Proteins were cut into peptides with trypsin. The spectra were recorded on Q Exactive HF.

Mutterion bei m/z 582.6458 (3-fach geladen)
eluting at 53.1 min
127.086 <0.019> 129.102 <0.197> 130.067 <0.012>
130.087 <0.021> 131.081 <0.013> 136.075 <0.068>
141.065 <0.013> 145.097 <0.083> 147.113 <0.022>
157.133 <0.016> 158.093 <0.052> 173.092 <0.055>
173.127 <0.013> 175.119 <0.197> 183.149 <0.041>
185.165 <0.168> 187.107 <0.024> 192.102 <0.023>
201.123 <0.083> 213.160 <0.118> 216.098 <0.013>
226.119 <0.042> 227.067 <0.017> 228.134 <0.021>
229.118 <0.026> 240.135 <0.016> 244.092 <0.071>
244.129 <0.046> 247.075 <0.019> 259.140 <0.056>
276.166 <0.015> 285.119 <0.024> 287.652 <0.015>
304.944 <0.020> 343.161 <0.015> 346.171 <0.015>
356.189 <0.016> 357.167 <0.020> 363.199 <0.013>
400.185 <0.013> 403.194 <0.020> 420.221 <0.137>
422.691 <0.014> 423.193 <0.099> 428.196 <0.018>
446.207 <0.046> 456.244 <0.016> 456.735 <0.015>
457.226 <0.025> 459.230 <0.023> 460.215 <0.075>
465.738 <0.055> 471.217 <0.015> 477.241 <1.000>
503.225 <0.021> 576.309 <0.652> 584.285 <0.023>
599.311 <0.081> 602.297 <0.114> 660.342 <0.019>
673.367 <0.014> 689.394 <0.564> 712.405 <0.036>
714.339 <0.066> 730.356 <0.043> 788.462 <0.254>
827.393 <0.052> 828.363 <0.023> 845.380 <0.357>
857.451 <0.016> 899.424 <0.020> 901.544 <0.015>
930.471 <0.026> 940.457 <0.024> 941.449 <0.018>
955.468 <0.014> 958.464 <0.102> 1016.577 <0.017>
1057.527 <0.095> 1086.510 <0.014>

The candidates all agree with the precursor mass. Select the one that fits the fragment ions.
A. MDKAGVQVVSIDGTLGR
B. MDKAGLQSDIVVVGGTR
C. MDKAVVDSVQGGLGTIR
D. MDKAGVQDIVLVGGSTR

MDKAGVQDIVLVGGSTR, listed as D.

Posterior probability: 99%
Fragment ions: 158.093 (y1-NH3), 175.119 (y1), 185.165 (int. IV-CO), 201.123 (int. DI-CO), 213.160 (int. IV), 216.098 (int. QD-CO), 228.134 (int. VQ), 229.118 (int. DI), 244.092 (int. QD), 244.129 (int. DK), 247.075 (b2), 259.140 (y2-NH3), 276.166 (y2), 343.161 (int. VQD), 346.171 (y3-NH3), 357.167 (b7-NH3++), 363.199 (y3), 400.185 (int. GVQD), 403.194 (y4-NH3), 420.221 (y4), 423.193 (b8++), 428.196 (b4-H2O), 446.207 (b4), 456.244 (int. VQDI), 459.230 (y5-H2O), 460.215 (y5-NH3), 477.241 (y5), 503.225 (b5), 576.309 (y6), 584.285 (b6-H2O), 602.297 (b6), 689.394 (y7), 730.356 (b7), 788.462 (y8), 828.363 (b8-NH3), 845.380 (b8), 901.544 (y9), 930.471 (a9), 940.457 (b9-H2O), 958.464 (b9), 1016.577 (y10), 1057.527 (b10)